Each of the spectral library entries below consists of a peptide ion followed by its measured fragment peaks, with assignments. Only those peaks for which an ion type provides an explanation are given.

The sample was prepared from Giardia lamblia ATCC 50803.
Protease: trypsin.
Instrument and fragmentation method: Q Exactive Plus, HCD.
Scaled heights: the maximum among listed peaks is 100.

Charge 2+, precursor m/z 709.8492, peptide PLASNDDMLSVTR
- 175.119,30 y1
- 183.149,100 a2
- 211.144,61 b2
- 276.168,9 y2
- 282.181,24 b3
- 462.272,13 y4
- 575.355,10 y5
- 706.393,18 y6
- 821.418,17 y7
- 936.445,14 y8
- 1050.489,16 y9
- 1137.519,33 y10
- 1208.556,69 y11
- 1321.641,14 y12
Estimated probability: 99%

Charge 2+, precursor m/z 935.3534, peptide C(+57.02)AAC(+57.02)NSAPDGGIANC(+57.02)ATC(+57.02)
- 133.043,23 a1
- 179.048,72 y1
- 213.087,4 int. PD
- 232.075,28 b2
- 262.086,11 y2-H2O
- 275.081,26 int. C(+57.02)N
- 280.096,100 y2
- 303.112,35 b3
- 333.122,25 y3-H2O
- 346.117,27 int. AC(+57.02)N
- 351.133,14 y3
- 417.156,17 int. AAC(+57.02)N
- 433.150,10 int. AC(+57.02)NS
- 440.214,15 int. PDGGI
- 447.164,12 int. NC(+57.02)AT
- 463.142,11 b4
- 493.152,11 y4-H2O
- 511.163,19 y4
- 511.251,13 int. PDGGIA
- 577.186,12 b5
- 607.198,11 y5-H2O
- 625.204,13 y5
- 647.193,12 b6-NH3
- 664.216,8 b6
- 678.231,9 y6-H2O
- 696.246,11 y6
- 717.242,20 b7-H2O
- 718.234,30 b7-NH3
- 735.255,21 b7
- 1061.381,9 b11
- 1117.446,14 y11-H2O
- 1135.451,67 y11
- 1174.462,10 b12
- 1188.467,8 y12-H2O
Estimated probability: 99%

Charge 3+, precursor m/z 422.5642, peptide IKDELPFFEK
- 102.055,18 imm(E)
- 120.081,77 imm(F)
- 129.102,100 y1-H2O
- 130.086,28 y1-NH3
- 147.113,67 y1
- 242.186,15 b2
- 258.145,31 y2-H2O
- 276.155,29 y2
- 334.176,89 y5++
- 357.210,12 b3
- 358.161,11 int. DEL
- 392.195,21 int. PFF
- 458.261,22 a4
- 468.242,15 b4-H2O
- 486.256,41 b4
- 521.240,22 int. PFFE
- 570.292,74 y4
- 599.342,14 b5
- 667.346,88 y5
Estimated probability: 99%